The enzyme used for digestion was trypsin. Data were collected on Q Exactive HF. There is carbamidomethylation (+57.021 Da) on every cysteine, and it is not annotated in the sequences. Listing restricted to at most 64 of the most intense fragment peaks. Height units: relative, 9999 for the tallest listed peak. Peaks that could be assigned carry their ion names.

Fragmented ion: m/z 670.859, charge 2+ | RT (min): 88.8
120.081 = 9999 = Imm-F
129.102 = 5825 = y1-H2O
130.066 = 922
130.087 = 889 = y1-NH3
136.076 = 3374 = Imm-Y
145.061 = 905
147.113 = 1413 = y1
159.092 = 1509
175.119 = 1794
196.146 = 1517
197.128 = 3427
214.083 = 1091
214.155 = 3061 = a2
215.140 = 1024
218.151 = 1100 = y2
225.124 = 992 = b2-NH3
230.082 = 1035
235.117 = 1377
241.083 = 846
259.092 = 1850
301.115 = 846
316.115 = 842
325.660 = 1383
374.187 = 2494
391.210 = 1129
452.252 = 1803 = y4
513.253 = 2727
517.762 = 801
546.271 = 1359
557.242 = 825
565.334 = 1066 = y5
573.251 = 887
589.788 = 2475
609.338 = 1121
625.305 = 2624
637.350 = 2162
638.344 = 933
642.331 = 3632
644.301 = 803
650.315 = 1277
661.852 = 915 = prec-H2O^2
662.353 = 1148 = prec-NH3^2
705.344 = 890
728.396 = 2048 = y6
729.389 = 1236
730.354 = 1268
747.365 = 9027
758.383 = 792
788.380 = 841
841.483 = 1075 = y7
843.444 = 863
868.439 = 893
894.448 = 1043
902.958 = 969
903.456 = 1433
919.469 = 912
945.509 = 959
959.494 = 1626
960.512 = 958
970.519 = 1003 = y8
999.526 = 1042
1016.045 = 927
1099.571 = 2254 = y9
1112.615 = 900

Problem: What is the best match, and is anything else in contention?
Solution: QIEELYLSFAK - confident, 99%